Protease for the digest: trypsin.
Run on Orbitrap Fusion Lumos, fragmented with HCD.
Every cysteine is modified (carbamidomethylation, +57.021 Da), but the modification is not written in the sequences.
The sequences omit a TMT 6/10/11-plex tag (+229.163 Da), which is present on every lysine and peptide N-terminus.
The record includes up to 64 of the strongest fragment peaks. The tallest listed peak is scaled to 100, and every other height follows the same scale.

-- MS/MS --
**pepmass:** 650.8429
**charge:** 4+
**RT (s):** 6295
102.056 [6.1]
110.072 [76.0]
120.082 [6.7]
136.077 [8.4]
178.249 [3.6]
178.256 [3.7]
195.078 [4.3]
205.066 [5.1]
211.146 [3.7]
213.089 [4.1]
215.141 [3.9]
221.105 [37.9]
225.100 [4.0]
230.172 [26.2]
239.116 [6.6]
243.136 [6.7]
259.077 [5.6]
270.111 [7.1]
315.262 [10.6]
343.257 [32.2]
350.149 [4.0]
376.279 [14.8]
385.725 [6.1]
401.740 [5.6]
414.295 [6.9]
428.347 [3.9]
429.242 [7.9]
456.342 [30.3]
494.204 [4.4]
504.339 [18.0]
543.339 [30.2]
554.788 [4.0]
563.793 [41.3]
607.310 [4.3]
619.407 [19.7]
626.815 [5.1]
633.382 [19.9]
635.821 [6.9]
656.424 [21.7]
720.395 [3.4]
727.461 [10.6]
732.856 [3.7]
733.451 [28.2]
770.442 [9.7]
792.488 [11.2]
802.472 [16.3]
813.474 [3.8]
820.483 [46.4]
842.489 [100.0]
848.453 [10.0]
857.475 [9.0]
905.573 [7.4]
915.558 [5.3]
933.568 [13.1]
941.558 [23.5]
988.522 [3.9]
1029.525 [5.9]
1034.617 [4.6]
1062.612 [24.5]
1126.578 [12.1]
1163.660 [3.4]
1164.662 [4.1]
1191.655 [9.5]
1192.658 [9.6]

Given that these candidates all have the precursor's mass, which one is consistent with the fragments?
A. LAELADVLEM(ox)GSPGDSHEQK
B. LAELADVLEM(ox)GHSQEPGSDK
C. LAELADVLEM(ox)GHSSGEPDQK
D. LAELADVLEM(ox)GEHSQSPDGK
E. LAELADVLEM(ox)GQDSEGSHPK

Candidate A. Matched ions (b and y): 19 for A, 10 for B, 11 for C, 10 for D and 10 for E.

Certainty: secure, 99%
Fragment ions: 842.489 [b6]; 110.072 [H immonium]; 563.793 [y8²⁺]; 343.257 [b1]; 543.339 [b3]; 230.172 [intact tag]; 941.558 [b7]; 656.424 [b4]; 633.382 [y3]; 504.339 [y2]; 376.279 [y1]; 1126.578 [y8]; 315.262 [a1]; 727.461 [b5]; 770.442 [y4]; 857.475 [y5]; 429.242 [y5²⁺]; 270.111 [int(PGD)]; 635.821 [y10²⁺]; 414.295 [b2]; 243.136 [int(EL)]; 102.056 [E immonium]; 385.725 [y4²⁺]; 1029.525 [y7]; 626.815 [y10-H2O²⁺]; 205.066 [int(M(ox)G)]; 494.204 [int(PGDSH)]; 607.310 [y9²⁺]; 554.788 [y8-H2O²⁺]; 225.100 [int(SH)]; 215.141 [int(EL-CO)]